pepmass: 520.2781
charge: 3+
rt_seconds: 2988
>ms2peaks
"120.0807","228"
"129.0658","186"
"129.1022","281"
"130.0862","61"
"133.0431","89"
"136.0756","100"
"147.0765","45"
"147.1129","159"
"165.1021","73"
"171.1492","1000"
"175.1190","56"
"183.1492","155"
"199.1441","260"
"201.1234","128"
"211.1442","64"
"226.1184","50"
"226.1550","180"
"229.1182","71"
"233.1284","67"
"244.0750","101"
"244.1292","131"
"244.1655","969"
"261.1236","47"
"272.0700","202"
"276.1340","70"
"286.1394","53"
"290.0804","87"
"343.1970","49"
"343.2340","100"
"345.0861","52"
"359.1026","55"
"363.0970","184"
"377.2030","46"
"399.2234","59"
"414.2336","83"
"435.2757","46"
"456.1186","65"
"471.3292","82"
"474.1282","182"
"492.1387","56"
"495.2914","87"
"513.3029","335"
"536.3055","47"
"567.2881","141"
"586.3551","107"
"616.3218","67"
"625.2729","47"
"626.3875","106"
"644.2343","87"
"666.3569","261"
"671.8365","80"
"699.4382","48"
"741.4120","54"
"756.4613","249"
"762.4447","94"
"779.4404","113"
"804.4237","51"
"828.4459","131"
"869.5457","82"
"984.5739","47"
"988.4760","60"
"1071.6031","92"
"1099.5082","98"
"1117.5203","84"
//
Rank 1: VVQ(deam)C(cam)SDLGLDKVPK
P(correct): 85%
Competing matches: VVQC(cam)SDLGLDKVPK as its M+1 isotope - 15%
A deamidated peptide is hard to tell from a heavier isotope of the unmodified one.
Modifications: deamidation on Q3 and carbamidomethylation on C4 | Monoisotopic mass: 1557.8072 Da | Intensity explained: 59% | Taxon: Homo sapiens | Precursor neutral mass: 1557.812 Da | Residues the ladder does not order: none
What each peak is for the leading candidate: y1 147.1129; y2 244.1655; y3 343.2340; y4 471.3292; y5 586.3551; y6 699.4382; y7 756.4613; y8 869.5457; y8^2+ 435.2757; y9 984.5739; y10 1071.6031; y10^2+ 536.3055; y11^2+ 616.3218; b2 199.1441; y1-18 129.1022; y1-17 130.0862; y2-18 226.1550; y12-18^2+ 671.8365; a2 171.1492; int. VQ(deam)-28 201.1234; int. VQ(deam) 229.1182; int. DK 244.1292; int. DLG 286.1394; int. Q(deam)C(cam) 290.0804; int. DKV 343.1970; int. C(cam)SD-18 345.0861; int. C(cam)SD 363.0970; int. DLGL 399.2234; int. GLDK 414.2336; int. Q(deam)C(cam)SD 492.1387; Imm-C(cam) 133.0431

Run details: Sample species: Homo sapiens. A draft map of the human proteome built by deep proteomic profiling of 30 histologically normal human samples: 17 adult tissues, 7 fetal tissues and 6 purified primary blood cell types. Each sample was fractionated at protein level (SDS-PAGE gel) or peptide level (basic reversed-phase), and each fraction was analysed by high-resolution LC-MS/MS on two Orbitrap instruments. Sample conditions: clinical group: histologically normal; time: adult; material: gallbladder; extract: basic reversed-phase peptide fractionation; method: basic reversed-phase fractionation, LTQ Orbitrap Elite; fraction: 11. The digestion used trypsin. Dissociation method: HCD.